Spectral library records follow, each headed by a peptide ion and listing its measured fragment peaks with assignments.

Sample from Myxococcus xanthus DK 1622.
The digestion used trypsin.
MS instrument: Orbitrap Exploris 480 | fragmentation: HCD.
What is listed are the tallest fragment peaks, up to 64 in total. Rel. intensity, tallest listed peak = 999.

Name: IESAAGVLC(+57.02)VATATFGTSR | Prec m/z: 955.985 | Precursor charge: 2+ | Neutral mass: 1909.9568
ProductMz	Int.	annotation
268.167	131
271.179	73
299.290	74
355.235	77
359.154	136	internal-ESAA
383.194	103	b(4)-H2O
386.207	84
420.221	133	y(4)
511.251	110	b(6)-H2O
529.266	95	b(6)
539.277	89
567.294	183	y(5)
600.331	118
601.325	84
610.320	158	b(7)-H2O
628.335	168	b(7)
638.307	102
668.331	143	y(6)
714.375	68
723.420	143
739.371	145	y(7)
741.414	100	b(8)
777.387	127
780.400	103
816.459	189
817.896	87
826.360	86
835.880	94
840.429	368	y(8)
841.417	134
858.468	194
860.421	79
903.426	116
911.456	494	y(9)
915.461	87
927.460	94
937.429	181
939.471	112
947.460	166	precursor-NH3++
949.497	136
966.536	139
988.507	109
1010.537	285	y(10)
1011.518	88
1132.594	89
1166.647	95
1170.561	825	y(11)
1201.629	108
1283.645	999	y(12)
1284.665	537
1289.638	249
1290.158	208
1382.704	253	y(13)
1396.680	120
1427.772	134
1439.730	565	y(14)
1451.740	111
1510.770	189	y(15)
P(correct): 0.99